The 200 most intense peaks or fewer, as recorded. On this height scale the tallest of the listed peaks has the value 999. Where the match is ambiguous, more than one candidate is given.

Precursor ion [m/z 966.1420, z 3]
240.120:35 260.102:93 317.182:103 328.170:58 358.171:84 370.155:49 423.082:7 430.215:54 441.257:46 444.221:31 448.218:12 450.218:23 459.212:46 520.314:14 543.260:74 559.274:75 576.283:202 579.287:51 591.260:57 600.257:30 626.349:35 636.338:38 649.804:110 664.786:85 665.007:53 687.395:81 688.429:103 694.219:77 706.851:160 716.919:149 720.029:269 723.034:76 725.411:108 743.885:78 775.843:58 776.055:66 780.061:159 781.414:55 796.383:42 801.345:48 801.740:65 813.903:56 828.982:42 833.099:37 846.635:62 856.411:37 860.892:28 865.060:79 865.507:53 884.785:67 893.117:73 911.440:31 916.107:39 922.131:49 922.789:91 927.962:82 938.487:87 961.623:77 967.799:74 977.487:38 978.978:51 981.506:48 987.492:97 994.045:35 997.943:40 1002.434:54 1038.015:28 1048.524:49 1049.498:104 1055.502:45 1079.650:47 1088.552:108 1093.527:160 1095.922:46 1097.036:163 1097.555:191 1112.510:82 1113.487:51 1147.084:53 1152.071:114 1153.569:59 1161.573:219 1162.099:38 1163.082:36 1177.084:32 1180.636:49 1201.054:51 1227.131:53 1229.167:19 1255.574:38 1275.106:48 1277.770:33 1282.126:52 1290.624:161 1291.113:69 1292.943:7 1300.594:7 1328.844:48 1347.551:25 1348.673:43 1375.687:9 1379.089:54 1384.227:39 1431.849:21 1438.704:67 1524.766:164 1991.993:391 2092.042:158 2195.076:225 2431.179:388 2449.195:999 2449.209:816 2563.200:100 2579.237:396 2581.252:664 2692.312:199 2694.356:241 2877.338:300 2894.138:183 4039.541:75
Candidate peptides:
1. QLHEQAMQFGQLLTHLDTTQQMIAN - 0.40
Neutral mass: 2895.404 Da
Assigned peaks:
* 317.182 = y3
* 448.218 = y4
* 576.283 = y5
* 649.804 = b11²⁺
* 1524.766 = b13
* 938.487 = b16²⁺
* 2092.042 = b18
* 1097.036 = b19²⁺
* 2449.195 = b21
* 1290.624 = b22²⁺
* 430.215 = y4-H2O
* 1375.687 = y24-H2O²⁺
* 987.492 = b17-NH3²⁺
* 1038.015 = b18-NH3²⁺
* 1152.071 = b20-H2O²⁺
* 2431.179 = b21-H2O
* 2563.200 = b22-NH3
* 1282.126 = b22-NH3²⁺
* 358.171 = int. TQQ

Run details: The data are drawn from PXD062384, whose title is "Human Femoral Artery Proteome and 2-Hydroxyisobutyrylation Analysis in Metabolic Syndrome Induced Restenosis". Species: Homo sapiens. Protease used: trypsin. Spectrometer: timsTOF Pro. Where isotope peaks gave a fragment's charge, it was converted to its singly charged m/z.